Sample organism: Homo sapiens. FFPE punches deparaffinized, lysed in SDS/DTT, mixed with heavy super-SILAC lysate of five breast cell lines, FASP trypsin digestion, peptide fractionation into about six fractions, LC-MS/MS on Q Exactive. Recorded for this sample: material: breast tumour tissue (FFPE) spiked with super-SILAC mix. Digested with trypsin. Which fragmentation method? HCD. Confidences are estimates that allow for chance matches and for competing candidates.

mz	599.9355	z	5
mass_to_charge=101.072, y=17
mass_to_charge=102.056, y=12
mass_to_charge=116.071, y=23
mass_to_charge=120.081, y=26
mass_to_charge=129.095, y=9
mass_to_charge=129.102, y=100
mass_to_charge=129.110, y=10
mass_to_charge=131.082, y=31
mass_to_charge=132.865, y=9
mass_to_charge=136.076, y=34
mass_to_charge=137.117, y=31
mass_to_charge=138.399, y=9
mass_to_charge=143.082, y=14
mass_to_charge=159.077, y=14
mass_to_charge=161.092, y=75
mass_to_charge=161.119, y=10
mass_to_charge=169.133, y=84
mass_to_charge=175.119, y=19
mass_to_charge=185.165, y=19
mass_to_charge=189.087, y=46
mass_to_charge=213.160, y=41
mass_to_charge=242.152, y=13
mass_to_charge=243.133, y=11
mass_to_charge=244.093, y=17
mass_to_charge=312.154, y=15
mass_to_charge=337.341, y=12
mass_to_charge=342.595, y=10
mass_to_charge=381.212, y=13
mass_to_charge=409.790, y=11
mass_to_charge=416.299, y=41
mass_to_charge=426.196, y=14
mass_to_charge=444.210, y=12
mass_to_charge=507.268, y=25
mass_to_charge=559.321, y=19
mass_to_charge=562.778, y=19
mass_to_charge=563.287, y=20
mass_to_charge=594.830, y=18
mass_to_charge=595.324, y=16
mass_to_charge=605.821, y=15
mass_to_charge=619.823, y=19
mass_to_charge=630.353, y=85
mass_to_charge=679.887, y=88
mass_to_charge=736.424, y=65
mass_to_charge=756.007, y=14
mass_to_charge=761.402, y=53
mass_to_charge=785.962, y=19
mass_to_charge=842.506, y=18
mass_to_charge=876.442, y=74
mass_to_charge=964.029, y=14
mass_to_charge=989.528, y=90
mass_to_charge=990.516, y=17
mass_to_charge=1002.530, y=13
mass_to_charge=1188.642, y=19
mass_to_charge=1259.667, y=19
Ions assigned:
- 175.119: y1
- 416.299: y3
- 381.212: y6++
- 876.442: y7
- 989.528: y8
- 559.321: y9++
- 594.830: y10++
- 630.353: y11++
- 679.887: y12++
- 736.424: y13++
- 785.962: y14++
- 842.506: y15++
- 189.087: b2
- 161.092: a2
- 143.082: internal-AA
- 185.165: internal-LV-CO
- 213.160: internal-LV
- 242.152: internal-LQ
- 244.093: internal-QD
- 312.154: internal-PVD
- 444.210: internal-DEKA
- 101.072: Imm-Q
- 102.056: Imm-E
Leading candidate: TSPVDEKALQDQLVLVAAKLDTEDKLR
How sure: 99%
Molecular formula: C130H223N35O45
Calculated mass: 2994.6237 Da
Error: +5.8 ppm
Observed mass: 2994.641 Da
Residues the ladder does not order: T1-S2, P3-Q12, T22-D24, K25-L26